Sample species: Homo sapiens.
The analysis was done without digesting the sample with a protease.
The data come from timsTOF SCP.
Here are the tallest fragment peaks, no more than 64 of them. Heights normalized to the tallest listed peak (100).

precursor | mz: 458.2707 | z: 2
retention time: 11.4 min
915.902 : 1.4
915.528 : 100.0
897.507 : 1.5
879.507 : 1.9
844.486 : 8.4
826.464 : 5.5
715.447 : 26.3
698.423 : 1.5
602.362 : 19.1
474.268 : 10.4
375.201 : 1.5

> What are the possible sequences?
1. AEIKVREA (confidence 0.99)

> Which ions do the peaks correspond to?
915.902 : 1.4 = ?
915.528 : 100.0 = prec
897.507 : 1.5 = ?
879.507 : 1.9 = ?
844.486 : 8.4 = y7
826.464 : 5.5 = ?
715.447 : 26.3 = y6
698.423 : 1.5 = y6-NH3
602.362 : 19.1 = y5
474.268 : 10.4 = y4
375.201 : 1.5 = y3